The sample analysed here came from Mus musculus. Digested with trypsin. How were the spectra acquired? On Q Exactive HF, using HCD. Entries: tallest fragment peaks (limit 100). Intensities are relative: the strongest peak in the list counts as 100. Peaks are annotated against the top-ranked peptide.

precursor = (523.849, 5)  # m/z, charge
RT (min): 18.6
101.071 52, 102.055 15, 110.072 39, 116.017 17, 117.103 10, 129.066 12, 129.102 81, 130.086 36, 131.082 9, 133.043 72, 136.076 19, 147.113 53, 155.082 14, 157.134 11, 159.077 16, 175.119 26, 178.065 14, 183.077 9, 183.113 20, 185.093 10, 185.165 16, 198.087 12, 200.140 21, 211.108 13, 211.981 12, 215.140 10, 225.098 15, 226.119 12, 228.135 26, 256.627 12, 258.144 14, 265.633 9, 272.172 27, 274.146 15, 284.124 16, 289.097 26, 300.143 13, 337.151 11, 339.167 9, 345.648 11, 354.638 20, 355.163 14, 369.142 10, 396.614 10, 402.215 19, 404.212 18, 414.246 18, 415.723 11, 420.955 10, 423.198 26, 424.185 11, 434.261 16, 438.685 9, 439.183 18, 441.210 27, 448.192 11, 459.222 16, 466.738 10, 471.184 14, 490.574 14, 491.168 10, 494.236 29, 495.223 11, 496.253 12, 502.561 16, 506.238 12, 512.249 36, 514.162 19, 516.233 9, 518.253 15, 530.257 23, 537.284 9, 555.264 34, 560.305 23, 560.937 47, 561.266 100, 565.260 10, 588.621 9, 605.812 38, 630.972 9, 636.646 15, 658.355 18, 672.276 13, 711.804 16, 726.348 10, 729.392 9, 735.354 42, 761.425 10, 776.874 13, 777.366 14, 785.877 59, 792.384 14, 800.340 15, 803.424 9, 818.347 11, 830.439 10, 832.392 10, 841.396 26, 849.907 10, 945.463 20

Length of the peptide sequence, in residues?
It has 25 residues.

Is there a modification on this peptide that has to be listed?
Yes - carbamidomethylation on C7.

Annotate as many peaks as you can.
y1-H2O: 129.102
imm C(cam): 133.043
y15^2: 785.877
y1: 147.113
a1: 101.071
y14^2: 735.354
imm H: 110.072
y11^2: 605.812
b6-H2O: 512.249
y1-NH3: 130.086
b5-H2O: 441.210
y16-NH3^2: 841.396
b6: 530.257
y9: 945.463
y6: 658.355
y11^3: 404.212
y4: 434.261
b5: 459.222
b3-NH3: 284.124
b8-H2O: 800.340
y14^3: 490.574
b4-NH3: 355.163
y15-NH3^2: 777.366
b7-H2O: 672.276
y15-H2O^2: 776.874
b8: 818.347
y8^2: 415.723
y14-H2O^2: 726.348
y8: 830.439
y16^2: 849.907
b2-NH3: 183.077
y7: 729.392
y10^2: 537.284

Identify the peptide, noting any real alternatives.
QATASAC(+57.02)QVQTGSDHKDTASHSSLK, secure, 99%